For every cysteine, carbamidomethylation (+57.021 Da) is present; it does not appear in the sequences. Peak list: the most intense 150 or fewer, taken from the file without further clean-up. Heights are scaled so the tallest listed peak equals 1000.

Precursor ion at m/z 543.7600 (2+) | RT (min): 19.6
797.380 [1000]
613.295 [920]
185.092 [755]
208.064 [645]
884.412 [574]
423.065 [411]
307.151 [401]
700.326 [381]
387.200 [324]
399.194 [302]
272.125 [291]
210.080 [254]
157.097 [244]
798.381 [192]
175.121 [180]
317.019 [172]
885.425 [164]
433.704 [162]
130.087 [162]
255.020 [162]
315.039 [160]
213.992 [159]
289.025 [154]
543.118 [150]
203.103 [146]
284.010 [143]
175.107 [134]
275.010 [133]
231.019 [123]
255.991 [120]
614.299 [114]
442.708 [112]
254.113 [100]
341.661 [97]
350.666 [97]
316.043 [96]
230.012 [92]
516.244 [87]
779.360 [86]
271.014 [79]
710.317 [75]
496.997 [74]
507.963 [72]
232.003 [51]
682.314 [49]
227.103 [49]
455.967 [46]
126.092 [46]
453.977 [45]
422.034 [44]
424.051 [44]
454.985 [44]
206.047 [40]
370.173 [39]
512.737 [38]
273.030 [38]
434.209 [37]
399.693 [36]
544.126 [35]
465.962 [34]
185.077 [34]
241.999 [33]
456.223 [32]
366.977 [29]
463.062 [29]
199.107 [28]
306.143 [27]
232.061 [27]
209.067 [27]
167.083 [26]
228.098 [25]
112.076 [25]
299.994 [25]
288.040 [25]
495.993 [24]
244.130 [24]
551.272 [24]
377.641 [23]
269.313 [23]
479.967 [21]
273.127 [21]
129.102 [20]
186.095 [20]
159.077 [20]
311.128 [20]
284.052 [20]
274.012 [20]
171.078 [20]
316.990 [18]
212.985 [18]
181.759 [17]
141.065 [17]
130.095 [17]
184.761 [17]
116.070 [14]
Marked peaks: b8 at 797.380; y5 at 613.295; b2-H2O at 185.092; y8 at 884.412; y5^2 at 307.151; b7 at 700.326; y3 at 387.200; y7^2 at 399.194; b3-H2O at 272.125; b8 isotope at 798.381; y1 at 175.121; y8-H2O^2 at 433.704; b2 at 203.103; a2 at 175.107; y5 isotope at 614.299; y8^2 at 442.708; y6-H2O^2 at 341.661; y6^2 at 350.666; y4 at 516.244; b8-H2O at 779.360; b7-H2O at 682.314; internal-PE at 227.103; y3-NH3 at 370.173; y8-H2O^2 isotope at 434.209; y7^2 isotope at 399.693; internal-PE-CO at 199.107; b3-H2O isotope at 273.127; b2-H2O isotope at 186.095
Sequence: TTSPSPEPDR (confident)
Mods: none; Molecular formula: C44H71N13O19; Mass error: +6.0 ppm; Explained intensity: 56%; Bonds covered: 8 of 9; Source protein: Cas scaffolding protein family member 4 (CASS4, Q9NQ75); Residues: 388-397

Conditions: The sample comes from Homo sapiens. Proteolytic enzyme: trypsin. Fragmented using HCD.